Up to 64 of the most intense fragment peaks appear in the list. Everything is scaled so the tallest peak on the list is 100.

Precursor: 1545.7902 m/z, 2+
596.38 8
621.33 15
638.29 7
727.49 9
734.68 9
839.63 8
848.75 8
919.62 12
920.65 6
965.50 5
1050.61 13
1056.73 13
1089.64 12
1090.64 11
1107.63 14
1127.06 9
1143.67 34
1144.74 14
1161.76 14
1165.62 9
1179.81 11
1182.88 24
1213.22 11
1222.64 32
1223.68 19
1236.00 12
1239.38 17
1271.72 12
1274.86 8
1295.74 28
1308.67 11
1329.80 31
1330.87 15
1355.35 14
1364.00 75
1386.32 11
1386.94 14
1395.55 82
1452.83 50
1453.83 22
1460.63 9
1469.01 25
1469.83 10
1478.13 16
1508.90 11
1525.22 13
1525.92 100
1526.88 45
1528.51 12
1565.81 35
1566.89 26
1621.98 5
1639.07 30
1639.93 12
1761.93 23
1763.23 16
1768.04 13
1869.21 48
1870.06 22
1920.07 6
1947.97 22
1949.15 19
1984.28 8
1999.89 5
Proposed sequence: SVDAQIIGEHGDTELPVWSHANIAGQPLK[+8.0142]
Chance of being right: 0.99
Other possibilities: nothing close
Monoisotopic mass: 3089.5662 Da
Cleavages seen: 18 of 28
Protein: L-lactate dehydrogenase 1 (ldh1, A6QDL6)
Residues whose order the peaks leave open: S1-D3, A4-I6, G8-H10, P16-V17, A24-Q26, P27-L28
Fragment matches:
- y6, 621.33
- y7, 734.68
- y8, 848.75
- y9, 919.62
- y10, 1056.73
- y11, 1143.67
- y12, 1329.80
- y14, 1525.92
- y15, 1639.07
- y16, 1768.04
- y17, 1869.21
- y22(2+), 1182.88
- y23(2+), 1239.38
- y26(2+), 1395.55
- b7, 727.49
- b10, 1050.61
- b11, 1107.63
- b12, 1222.64
- b15, 1565.81
- b17, 1761.93
- b18, 1947.97
- b26(2+), 1364.00
- b28(2+), 1469.01
- y14-NH3, 1508.90
- y15-NH3, 1621.98
- y26-H2O(2+), 1386.32
- b6-H2O, 596.38
- b11-H2O, 1089.64
- b18-H2O(2+), 965.50
- a18, 1920.07
- y24(2+) or a13, 1295.74
- y27(2+) or b14, 1452.83
- y9 M+1, 920.65
- y11 M+1, 1144.74
- b12 M+1, 1223.68
- y12 M+1, 1330.87
- y14 M+1, 1526.88
- b15 M+1, 1566.89
- y15 M+1, 1639.93
- y17 M+1, 1870.06
- b18 M+1, 1949.15

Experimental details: Material from Staphylococcus aureus subsp. aureus str. Newman was analysed. Experimental condition: strain: Newman; material: cells; medium: chemically defined medium without methionine; treatment: methionine addition after methionine deprivation; dose: 10 mM methionine. Protease used: trypsin. The fragment scans are low resolution (about ±0.5 m/z).